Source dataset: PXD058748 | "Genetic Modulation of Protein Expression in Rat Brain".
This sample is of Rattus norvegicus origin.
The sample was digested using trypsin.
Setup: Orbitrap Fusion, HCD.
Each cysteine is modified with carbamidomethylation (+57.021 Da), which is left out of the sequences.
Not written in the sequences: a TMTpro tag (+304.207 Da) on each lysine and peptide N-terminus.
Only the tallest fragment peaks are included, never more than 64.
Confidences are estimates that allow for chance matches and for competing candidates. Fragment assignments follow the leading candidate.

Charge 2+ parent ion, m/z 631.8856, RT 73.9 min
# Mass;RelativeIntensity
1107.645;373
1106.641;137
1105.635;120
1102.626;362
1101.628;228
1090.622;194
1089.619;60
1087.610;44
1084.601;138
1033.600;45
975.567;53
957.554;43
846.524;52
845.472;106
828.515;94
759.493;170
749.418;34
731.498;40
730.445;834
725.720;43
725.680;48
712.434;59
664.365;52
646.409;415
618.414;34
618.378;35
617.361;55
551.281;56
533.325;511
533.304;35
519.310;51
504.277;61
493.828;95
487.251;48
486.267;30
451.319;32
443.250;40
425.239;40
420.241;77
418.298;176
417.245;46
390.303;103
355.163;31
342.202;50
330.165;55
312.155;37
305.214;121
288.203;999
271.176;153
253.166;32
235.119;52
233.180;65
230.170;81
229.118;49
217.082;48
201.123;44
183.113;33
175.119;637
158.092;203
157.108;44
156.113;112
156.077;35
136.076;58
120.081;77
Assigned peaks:
- 288.203: y2
- 730.445: y6
- 175.119: y1
- 533.325: b2
- 646.409: b3
- 158.092: y1-NH3
- 418.298: b1
- 759.493: b4
- 271.176: y2-NH3
- 305.214: intact tag
- 845.472: y7
- 390.303: a1
- 828.515: b5-H2O
- 504.277: y4
- 712.434: y6-H2O
- 330.165: int(ISE)
- 617.361: y5
- 975.567: b6
- 846.524: b5
- 342.202: int(DLI)
- 229.118: int(DL)
- 217.082: int(SE)
- 487.251: y4-NH3
- 417.245: y3
- 157.108: y1-H2O
- 201.123: int(IS)
- 957.554: b6-H2O
- 731.498: a4
- 443.250: int(LISE)
- 312.155: int(ISE-H2O)
- 618.414: a3
- 183.113: int(IS-H2O)
- 486.267: y4-H2O
Best match: LDLISELR - 0.99
Mods: only the fixed ones; Elemental formula: C50[13C]7H100N12[15N]2O17; Precursor error: +0.0 ppm; Bonds covered: 7 of 7; From protein: WASH complex subunit 4 (Washc4, A0ABK0LHS6); Position in protein: 587-594; Taxon: Rattus norvegicus; Precursor neutral mass: 1261.757 Da; Order not fixed by the main ion series: none